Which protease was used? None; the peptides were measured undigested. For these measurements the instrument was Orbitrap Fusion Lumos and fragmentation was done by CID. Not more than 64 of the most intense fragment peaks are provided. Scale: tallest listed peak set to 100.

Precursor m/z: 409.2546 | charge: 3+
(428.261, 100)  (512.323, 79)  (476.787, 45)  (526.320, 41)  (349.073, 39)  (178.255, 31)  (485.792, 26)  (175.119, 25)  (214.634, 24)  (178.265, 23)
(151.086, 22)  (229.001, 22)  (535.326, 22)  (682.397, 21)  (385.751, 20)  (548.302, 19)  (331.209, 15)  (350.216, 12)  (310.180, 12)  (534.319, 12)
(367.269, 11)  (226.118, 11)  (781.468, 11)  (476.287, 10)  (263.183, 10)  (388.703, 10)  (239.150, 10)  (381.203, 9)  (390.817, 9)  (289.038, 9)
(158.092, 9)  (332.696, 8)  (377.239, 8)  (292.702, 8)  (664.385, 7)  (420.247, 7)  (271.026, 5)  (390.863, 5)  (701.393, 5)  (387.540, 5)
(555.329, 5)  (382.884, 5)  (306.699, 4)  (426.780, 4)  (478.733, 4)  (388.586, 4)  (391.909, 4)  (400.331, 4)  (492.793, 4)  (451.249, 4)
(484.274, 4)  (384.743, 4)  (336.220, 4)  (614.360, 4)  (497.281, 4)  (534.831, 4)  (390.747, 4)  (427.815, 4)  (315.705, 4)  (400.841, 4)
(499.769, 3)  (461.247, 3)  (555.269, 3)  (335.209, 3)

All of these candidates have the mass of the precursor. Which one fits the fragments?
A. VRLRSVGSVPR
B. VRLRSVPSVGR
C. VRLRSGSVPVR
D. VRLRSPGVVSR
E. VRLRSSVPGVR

Option E, VRLRSSVPGVR. Matching b and y ions: 9 for A, 8 for B, 10 for C, 7 for D and 12 for E.

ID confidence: 0.99
Fragment annotation: 158.092 = y1-NH3, 175.119 = y1, 214.634 = y4²⁺, 239.150 = b2-NH3, 263.183 = b4²⁺, 306.699 = b5²⁺, 331.209 = y3, 350.216 = b6²⁺, 390.747 = b7-H2O²⁺, 420.247 = y8-H2O²⁺, 428.261 = y4, 476.787 = b9²⁺, 485.792 = y9²⁺, 526.320 = b10²⁺, 555.329 = y10-NH3²⁺, 614.360 = y6, 682.397 = b6-NH3, 701.393 = y7, 781.468 = b7-NH3